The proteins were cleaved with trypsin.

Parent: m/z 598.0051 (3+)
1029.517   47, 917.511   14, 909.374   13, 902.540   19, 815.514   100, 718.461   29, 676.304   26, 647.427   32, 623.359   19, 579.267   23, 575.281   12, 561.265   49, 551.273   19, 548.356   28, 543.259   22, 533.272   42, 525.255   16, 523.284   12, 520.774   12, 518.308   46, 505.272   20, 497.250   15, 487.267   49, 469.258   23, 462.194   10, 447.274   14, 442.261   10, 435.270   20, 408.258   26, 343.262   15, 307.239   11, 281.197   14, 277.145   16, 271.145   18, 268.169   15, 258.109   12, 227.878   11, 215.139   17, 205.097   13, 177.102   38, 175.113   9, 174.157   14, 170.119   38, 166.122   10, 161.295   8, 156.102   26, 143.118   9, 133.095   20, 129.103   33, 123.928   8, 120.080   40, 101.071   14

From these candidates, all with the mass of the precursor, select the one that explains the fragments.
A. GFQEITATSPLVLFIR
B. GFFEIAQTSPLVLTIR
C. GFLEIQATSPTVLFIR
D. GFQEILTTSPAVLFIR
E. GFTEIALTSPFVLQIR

(D)

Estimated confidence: 0.99
Fragment ions: 101.071 = immonium Q; 120.080 = immonium F; 177.102 = a2; 205.097 = b2; 408.258 = y7++; 435.270 = y3; 462.194 = b4; 548.356 = y4; 575.281 = b5; 647.427 = y5; 718.461 = y6; 815.514 = y7; 902.540 = y8